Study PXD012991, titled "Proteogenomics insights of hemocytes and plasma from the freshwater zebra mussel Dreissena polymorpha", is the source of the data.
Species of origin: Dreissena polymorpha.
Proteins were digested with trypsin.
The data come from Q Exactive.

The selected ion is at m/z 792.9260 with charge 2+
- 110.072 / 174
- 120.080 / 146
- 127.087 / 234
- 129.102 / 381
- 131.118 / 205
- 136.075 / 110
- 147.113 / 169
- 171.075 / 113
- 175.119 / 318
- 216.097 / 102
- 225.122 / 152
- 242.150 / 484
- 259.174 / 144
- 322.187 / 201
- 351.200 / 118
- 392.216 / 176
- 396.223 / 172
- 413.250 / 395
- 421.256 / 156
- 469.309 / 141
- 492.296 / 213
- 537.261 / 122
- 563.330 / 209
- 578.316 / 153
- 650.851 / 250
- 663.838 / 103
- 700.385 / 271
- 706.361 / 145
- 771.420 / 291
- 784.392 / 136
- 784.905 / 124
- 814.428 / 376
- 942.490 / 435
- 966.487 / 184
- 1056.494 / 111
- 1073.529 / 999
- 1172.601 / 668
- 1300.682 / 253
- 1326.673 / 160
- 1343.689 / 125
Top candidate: LQK(carb)VMQNHAAVFR (prob. 90%)
Theoretical neutral mass: 1583.8355 Da; Share of listed intensity explained: 65%; Backbone bonds with an ion: 11 of 12; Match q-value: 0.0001; Protein: succinate dehydrogenase (DPMN_021450, A0A9D4NM66); Residues: 108-120; Precursor neutral mass: 1583.837 Da; Order not fixed by the main ion series: L1-Q2
Peak identities:
ion	m/z
immonium H	110.072
immonium F	120.080
y1	175.119
b2-NH3	225.122
b2	242.150
y2	322.187
b3-NH3	396.223
b3	413.250
y3	421.256
y4	492.296
y5	563.330
y11-NH3 2+	663.838
y6	700.385
b6	771.420
y7	814.428
y8	942.490
y9-NH3	1056.494
y9	1073.529
y10	1172.601
y11-NH3	1326.673
y11	1343.689